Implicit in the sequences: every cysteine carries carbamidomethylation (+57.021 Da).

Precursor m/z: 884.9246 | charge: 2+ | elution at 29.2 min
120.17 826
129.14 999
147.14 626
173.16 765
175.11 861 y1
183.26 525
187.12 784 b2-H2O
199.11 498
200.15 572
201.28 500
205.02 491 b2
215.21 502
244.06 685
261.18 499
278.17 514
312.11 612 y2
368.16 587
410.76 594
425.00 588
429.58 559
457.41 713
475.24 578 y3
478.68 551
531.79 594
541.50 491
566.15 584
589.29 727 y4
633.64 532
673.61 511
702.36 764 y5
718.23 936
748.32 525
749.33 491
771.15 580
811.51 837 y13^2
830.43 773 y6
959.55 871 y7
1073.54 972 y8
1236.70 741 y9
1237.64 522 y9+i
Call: FGISQYNEQINYHR
ID confidence: confident
Runners-up: none close
Chemical formula: C79H113N23O24; Calculated monoisotopic mass: 1767.8329 Da; Mass error: +1.0 ppm; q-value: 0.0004; Precursor neutral mass: 1767.835 Da; Stretches of unproven order: I3-Q5

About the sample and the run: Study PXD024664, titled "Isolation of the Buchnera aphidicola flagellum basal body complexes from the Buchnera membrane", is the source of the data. The sample was sourced from Buchnera aphidicola str. APS (Acyrthosiphon pisum). The protease here was trypsin. The data come from Orbitrap Fusion. Fragment tolerance: 0.5 m/z.